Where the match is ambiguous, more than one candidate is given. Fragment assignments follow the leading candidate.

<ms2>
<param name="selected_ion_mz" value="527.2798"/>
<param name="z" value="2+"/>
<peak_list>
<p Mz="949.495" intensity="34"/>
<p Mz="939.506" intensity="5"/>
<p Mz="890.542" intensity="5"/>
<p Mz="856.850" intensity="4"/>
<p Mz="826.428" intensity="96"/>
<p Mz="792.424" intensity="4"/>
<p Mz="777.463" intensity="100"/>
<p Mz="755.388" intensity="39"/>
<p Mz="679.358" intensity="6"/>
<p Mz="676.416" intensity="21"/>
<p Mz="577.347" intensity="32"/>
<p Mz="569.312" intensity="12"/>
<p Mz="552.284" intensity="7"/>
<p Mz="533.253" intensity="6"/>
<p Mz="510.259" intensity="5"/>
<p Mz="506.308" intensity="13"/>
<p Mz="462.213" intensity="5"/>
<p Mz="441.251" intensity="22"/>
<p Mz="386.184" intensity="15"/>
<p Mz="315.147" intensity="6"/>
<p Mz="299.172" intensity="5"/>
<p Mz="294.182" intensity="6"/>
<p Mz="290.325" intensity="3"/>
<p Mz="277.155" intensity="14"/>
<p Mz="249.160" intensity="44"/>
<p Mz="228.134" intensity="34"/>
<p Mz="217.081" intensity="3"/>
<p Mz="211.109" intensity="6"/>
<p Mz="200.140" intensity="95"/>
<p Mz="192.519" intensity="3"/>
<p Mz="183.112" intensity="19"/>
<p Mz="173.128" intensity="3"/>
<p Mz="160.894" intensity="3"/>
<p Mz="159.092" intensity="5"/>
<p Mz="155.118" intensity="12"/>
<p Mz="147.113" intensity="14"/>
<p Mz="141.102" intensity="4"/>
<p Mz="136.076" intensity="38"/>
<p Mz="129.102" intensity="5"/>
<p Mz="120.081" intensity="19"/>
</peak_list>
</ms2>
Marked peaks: y1 +K (147.113); y2 +F (294.182); y3 +F (441.251); y4 +Q (569.312); y5 +W (755.388); y6 +A (826.428); y7 +L (939.506); b2 +NL (228.134); b3 +A (299.172); y1-H2O (129.102); y2-NH3 (277.155); y4-NH3 (552.284); b2-NH3 (211.109); a2 (200.140); internal-WQ (315.147); internal-AWQ (386.184); internal-WQF (462.213); internal-AWQF (533.253); F immonium (120.081); W immonium (159.092)
Best candidate: NLAWQFFK (confidence 99%)
Modifications: none; Chemical formula: C53H72N12O11; Precursor mass error: +0.7 ppm; Bond coverage: 7 of 7; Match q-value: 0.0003; Source protein: Aminopeptidase (LOC113501529, A0A7E5WDK4); Residues: 861-868; Neutral mass: 1052.545 Da; Residues the ladder does not order: none

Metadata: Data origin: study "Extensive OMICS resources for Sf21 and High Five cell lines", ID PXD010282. The study covers Spodoptera frugiperda and Trichoplusia ni. Sample details: strain: High Five; material: cells; extract: tryptic peptides, high pH reversed-phase prefractionated; method: MaxQuant Andromeda peak list, HCD FTMS. The peptides come from proteins digested with trypsin. The software merged each recognised isotope cluster into one peak at charge 1.